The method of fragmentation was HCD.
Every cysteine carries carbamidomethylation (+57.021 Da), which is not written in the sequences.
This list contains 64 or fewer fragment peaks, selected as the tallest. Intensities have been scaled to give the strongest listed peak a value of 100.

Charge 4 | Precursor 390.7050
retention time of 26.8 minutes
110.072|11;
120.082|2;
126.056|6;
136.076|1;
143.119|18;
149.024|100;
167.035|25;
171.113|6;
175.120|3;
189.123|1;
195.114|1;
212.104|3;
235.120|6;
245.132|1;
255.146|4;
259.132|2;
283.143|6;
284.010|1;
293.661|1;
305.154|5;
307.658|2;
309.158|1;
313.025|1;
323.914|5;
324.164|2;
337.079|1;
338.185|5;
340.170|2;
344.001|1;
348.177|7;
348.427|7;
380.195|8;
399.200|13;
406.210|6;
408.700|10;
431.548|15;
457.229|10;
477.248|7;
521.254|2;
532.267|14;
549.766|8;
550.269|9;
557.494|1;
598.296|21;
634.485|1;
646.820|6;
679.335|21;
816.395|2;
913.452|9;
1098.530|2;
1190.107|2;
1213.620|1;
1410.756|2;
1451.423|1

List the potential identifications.
AVPPPGGAPHFGHYR - 0.99

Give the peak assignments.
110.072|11 immonium H;
120.082|2 immonium F;
126.056|6 n/a;
136.076|1 immonium Y;
143.119|18 a2;
149.024|100 n/a;
167.035|25 n/a;
171.113|6 b2;
175.120|3 y1;
189.123|1 n/a;
195.114|1 internal-PP;
212.104|3 internal-PGG;
235.120|6 internal-PH;
245.132|1 n/a;
255.146|4 n/a;
259.132|2 n/a;
283.143|6 internal-PGGA;
284.010|1 n/a;
293.661|1 n/a;
305.154|5 y7+++;
307.658|2 n/a;
309.158|1 internal-PPGG;
313.025|1 n/a;
323.914|5 y12++++;
324.164|2 y12++++ iso1;
337.079|1 n/a;
338.185|5 y2;
340.170|2 y5++;
344.001|1 n/a;
348.177|7 y13++++;
348.427|7 y13++++ iso1;
380.195|8 internal-PPGGA;
399.200|13 y11+++;
406.210|6 internal-PPPGG;
408.700|10 y6++;
431.548|15 y12+++;
457.229|10 y7++;
477.248|7 internal-PPPGGA;
521.254|2 y9++;
532.267|14 y4;
549.766|8 y10++;
550.269|9 y10++ iso1;
557.494|1 n/a;
598.296|21 y11++;
634.485|1 n/a;
646.820|6 y12++;
679.335|21 y5;
816.395|2 y6;
913.452|9 y7;
1098.530|2 y10;
1190.107|2 n/a;
1213.620|1 n/a;
1410.756|2 n/a;
1451.423|1 n/a